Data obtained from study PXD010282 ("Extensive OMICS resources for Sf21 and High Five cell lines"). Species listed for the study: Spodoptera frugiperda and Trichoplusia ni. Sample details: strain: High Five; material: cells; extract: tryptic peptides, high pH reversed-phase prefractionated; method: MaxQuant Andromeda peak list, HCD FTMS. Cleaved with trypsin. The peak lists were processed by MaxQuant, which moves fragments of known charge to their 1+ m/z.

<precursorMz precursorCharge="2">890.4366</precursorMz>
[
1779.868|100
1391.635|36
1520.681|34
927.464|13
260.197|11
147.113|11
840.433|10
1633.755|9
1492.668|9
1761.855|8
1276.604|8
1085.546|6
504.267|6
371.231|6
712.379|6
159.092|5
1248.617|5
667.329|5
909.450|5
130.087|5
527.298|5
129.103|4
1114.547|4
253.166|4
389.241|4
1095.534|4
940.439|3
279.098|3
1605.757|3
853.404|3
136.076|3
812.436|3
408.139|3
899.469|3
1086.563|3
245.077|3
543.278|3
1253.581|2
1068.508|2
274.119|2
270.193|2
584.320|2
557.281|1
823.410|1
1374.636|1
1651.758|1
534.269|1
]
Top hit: IRQEGQQSWYDELK
ID confidence: very strong
Modifications: none; Formula: C78H118N22O26; Calculated monoisotopic mass: 1778.8588 Da; Precursor mass error: -0.1 ppm; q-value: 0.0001; From protein: Translocator protein isoform X1 (LOC113495402, A0A7E5VNL8); Position in protein: 40-53; Measured neutral mass: 1778.859 Da; Residues the ladder does not order: I1-R2, Q3-E4
Assignments: {"129.103": "y_1-H2O", "130.087": "y_1-NH3", "136.076": "Y immonium", "147.113": "y_1", "159.092": "W immonium", "245.077": "internal DE", "253.166": "b_2-NH3", "260.197": "y_2", "270.193": "b_2", "274.119": "internal SW", "279.098": "internal YD", "371.231": "y_3-H2O", "389.241": "y_3", "408.139": "internal YDE", "504.267": "y_4", "527.298": "b_4", "557.281": "b_9++", "584.320": "b_5", "667.329": "y_5", "712.379": "b_6", "812.436": "a_7", "823.410": "b_7-NH3", "840.433": "b_7", "853.404": "y_6", "899.469": "a_8", "909.450": "b_8-H2O", "927.464": "b_8", "940.439": "y_7", "1068.508": "y_8", "1095.534": "b_9-H2O", "1248.617": "a_10", "1253.581": "y_10", "1276.604": "b_10", "1391.635": "b_11", "1492.668": "y_12-H2O", "1520.681": "b_12", "1605.757": "a_13", "1633.755": "b_13", "1779.868": "precursor"}